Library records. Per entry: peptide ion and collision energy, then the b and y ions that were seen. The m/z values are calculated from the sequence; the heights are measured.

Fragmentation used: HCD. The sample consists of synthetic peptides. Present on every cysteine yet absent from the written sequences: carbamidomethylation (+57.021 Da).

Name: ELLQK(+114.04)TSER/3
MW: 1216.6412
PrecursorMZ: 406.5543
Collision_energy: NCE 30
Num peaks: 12
175.1190 250 y1
243.1339 100 b2
246.6243 40 y4++
304.1616 130 y2
367.6932 210 y5++
391.1936 719 y3
431.7225 70 y6++
484.2766 40 b4
488.2645 90 y7++
492.2412 999 y4
734.3792 210 y5
862.4377 80 y6

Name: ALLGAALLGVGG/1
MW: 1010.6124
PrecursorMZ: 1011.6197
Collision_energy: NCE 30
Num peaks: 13
185.1284 50 b2
232.1292 20 y3
289.1506 30 y4
298.2125 90 b3
355.2340 130 b4
402.2347 40 y5
426.2711 420 b5
497.3082 999 b6
515.3188 40 y6
610.3923 529 b7
723.4763 80 b8
780.4978 110 b9
879.5662 20 b10

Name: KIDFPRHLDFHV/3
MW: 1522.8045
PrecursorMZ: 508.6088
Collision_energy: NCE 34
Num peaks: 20
118.0863 600 y1
242.1863 175 b2
255.1452 999 y2
357.2133 225 b3
379.2214 125 b6++
402.2136 625 y3
447.7509 25 b7++
504.2816 50 b4
510.7723 250 y8++
517.2405 125 y4
561.8063 800 b9++
584.3065 725 y9++
630.3246 100 y5
635.3406 500 b10++
641.8200 875 y10++
698.3621 825 y11++
703.8701 200 b11++
767.3835 375 y6
1020.5374 125 y8
1122.6055 75 b9

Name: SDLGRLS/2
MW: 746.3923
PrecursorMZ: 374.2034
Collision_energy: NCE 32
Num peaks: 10
106.0499 60 y1
203.0663 230 b2
219.1339 50 y2
273.1739 20 y5++
375.2350 40 y3
432.2565 949 y4
529.2729 30 b5
545.3406 999 y5
642.3569 100 b6
660.3675 220 y6